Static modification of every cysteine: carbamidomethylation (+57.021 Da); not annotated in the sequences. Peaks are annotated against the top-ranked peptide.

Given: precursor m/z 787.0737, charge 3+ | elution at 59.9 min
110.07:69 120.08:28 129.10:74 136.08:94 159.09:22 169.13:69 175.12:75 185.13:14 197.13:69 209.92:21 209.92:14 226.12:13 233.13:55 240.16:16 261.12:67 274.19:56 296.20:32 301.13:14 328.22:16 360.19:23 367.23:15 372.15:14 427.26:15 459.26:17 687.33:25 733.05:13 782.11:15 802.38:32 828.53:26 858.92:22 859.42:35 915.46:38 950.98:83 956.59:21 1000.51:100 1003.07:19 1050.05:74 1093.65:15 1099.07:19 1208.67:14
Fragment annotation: 1000.51: y17++, 136.08: imm(Y), 950.98: y16++, 175.12: y1, 1050.05: y18++, 197.13: int PV, 169.13: int PV-CO, 261.12: b2, 274.19: y2, 233.13: a2, 915.46: y15++, 859.42: y14++ iso1, 296.20: int PVV, 802.38: y13++, 687.33: y11++, 360.19: b3, 159.09: imm(W), 858.92: y14++, 459.26: b4, 328.22: int LIT, 367.23: int PVVA, 185.13: int AL
Leading candidate: YPVVALITEWRDENGNVEVR (prob. 0.90)
Elemental formula: C105H163N29O33; Monoisotopic mass: 2358.1968 Da; Error: +1.0 ppm; Cleavages seen: 9 of 19; Taxon: Escherichia coli; Neutral mass: 2358.199 Da; Order not shown by the fragments: Y1-P2, T8-E9, W10-E18

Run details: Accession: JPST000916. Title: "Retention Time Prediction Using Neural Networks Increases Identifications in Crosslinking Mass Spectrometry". Species of origin: Escherichia coli. E. coli K-12 lysate SEC-fractionated, crosslinked with DSS, pooled, reduced/alkylated, LysC/trypsin digested, SCX and hSAX fractionated; nano-RP C18 50 cm LC, Q Exactive HF (or Fusion Lumos), top10 stepped-HCD, precursors z=3-6. Conditions of this sample: strain: K-12 BW25113; material: cell lysate (soluble high molecular weight proteome); treatment: crosslinked with disuccinimidyl suberate; extract: SEC fractions pooled, SCX and hSAX fractionation; fraction: SCX 18, hSAX 10. Peptides were produced with trypsin as the protease.